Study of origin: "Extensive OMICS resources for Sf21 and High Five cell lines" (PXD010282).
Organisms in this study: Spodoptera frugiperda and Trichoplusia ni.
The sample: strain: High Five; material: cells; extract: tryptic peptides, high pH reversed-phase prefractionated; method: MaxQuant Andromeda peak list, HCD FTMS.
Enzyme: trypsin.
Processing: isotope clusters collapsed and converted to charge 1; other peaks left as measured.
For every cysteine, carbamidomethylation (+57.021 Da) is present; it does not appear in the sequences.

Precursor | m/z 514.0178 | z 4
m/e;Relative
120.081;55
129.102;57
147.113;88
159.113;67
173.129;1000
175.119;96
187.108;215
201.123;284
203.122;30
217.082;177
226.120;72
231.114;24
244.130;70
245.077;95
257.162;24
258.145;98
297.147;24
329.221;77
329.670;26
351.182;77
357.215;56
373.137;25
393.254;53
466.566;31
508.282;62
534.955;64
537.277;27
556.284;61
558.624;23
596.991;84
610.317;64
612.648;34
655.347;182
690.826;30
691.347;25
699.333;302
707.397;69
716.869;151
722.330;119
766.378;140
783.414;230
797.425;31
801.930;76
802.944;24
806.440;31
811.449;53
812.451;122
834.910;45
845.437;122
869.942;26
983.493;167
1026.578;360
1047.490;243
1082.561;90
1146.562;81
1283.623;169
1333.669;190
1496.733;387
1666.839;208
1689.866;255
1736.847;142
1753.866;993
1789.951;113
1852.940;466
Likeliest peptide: TVVSGLVNHVPIDEM[+15.9949]RDR
Estimated confidence: very high
Alternatives: none
PTMs: oxidation on M15
Formula: C86H145N27O29S
Backbone bonds with an ion: 12 of 17
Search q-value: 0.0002
Neutral mass: 2052.042 Da
Order taken from the database: T1-V2, P11-D13, M15-D17
Explained peaks:
mz,ion
159.113,int. VS-CO
173.129,a2
175.119,y1
187.108,int. VS
201.123,b2
217.082,int. DE-CO
226.120,int. VSG-H2O
244.130,int. VSG
245.077,int. DE
258.145,int. SGL
297.147,y4++
351.182,int. VNH
357.215,int. VSGL
466.566,y11+++
537.277,y13+++
556.284,y14+++
690.826,y11-NH3++
699.333,y11++
722.330,y5
983.493,y8-CH4SO
1047.490,y8
1082.561,y9-CH4SO
1146.562,y9
1283.623,y10
1333.669,y11-CH4SO
1496.733,y12
1666.839,y14
1689.866,y15-CH4SO
1736.847,y15-NH3
1753.866,y15
1852.940,y16